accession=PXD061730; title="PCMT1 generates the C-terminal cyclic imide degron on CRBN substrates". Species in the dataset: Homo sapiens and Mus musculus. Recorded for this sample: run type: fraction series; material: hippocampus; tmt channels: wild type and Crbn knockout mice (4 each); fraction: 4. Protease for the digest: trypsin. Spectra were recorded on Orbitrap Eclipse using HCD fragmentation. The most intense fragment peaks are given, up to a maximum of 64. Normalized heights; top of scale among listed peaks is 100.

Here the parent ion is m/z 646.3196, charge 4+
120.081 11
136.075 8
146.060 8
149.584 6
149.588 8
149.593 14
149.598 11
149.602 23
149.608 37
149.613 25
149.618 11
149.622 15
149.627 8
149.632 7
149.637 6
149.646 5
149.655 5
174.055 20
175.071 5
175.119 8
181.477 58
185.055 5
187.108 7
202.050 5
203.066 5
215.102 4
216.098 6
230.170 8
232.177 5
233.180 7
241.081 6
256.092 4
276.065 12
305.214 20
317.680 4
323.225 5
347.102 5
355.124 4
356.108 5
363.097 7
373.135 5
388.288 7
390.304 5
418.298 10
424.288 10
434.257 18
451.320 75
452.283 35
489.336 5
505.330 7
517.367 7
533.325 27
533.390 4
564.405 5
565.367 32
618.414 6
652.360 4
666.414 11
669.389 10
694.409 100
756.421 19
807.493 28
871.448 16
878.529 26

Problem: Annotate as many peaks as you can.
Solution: 451.32 y1 +K[TMTpro] | 669.39 y2 +W[Dioxidation] | 756.42 y3 +S | 871.45 y4 +D | 452.28 b1 +[TMTpro]-F | 565.37 b2 +L | 694.41 b3 +E | 807.49 b4 +L | 878.53 b5 +A | 652.36 y2-NH3 | 424.29 a1 | 666.41 a3 | 175.07 int. DS-CO | 185.06 int. DS-H2O | 187.11 int. DV-CO | 203.07 int. DS | 215.10 int. DV | 216.10 int. SQ | 276.07 int. C[Carbamidomethyl]D | 347.10 int. AC[Carbamidomethyl]D | 355.12 int. QED-H2O | 363.10 int. C[Carbamidomethyl]DS | 373.14 int. QED | 120.08 imm(F) | 305.21 cleaved tag

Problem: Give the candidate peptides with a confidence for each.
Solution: [TMTpro]-FLELAC[Carbamidomethyl]DSQEDVDSW[Dioxidation]K[TMTpro] (highly likely)

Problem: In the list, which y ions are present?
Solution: y1, y2, y3 and y4.